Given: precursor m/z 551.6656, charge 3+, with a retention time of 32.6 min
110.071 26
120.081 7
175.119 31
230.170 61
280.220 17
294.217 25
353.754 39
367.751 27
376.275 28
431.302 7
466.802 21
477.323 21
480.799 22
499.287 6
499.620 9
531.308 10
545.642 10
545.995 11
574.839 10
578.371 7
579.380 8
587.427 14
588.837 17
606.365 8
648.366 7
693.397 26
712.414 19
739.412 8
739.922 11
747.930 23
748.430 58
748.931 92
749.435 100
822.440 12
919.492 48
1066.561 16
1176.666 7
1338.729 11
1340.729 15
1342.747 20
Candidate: (+229.16)-K(+229.16)FPESETK(+229.16) 99%
Calculated monoisotopic mass: 1651.9754 Da
Precursor mass error: -0.2 ppm
Cleavages seen: 7 of 7
Species: Mus musculus
Order not fixed by the main ion series: none
Ions assigned:
110.071 26 unknown
120.081 7 immonium F
175.119 31 unknown
230.170 61 whole tag
280.220 17 unknown
294.217 25 b1^2+
353.754 39 unknown
367.751 27 b2^2+
376.275 28 y1
431.302 7 unknown
466.802 21 unknown
477.323 21 y2
480.799 22 b4^2+
499.287 6 unknown
499.620 9 unknown
531.308 10 unknown
545.642 10 unknown
545.995 11 precursor-NH3^3+
574.839 10 unknown
578.371 7 unknown
579.380 8 unknown
587.427 14 b1
588.837 17 b6^2+
606.365 8 y3
648.366 7 unknown
693.397 26 y4
712.414 19 unknown
739.412 8 unknown
739.922 11 unknown
747.930 23 unknown
748.430 58 unknown
748.931 92 unknown
749.435 100 unknown
822.440 12 y5
919.492 48 y6
1066.561 16 y7
1176.666 7 b6
1338.729 11 unknown
1340.729 15 unknown
1342.747 20 unknown

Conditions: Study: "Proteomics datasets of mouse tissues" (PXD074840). Source species: Mus musculus. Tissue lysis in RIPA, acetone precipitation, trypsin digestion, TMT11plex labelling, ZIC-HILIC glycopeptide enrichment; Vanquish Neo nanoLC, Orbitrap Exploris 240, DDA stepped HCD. Recorded for this sample: strain: C57BL/6N; sex: male and female mixed in TMT set. Digestion: trypsin. The peptide ions were fragmented by HCD; the mass spectrometer was Orbitrap Exploris 240.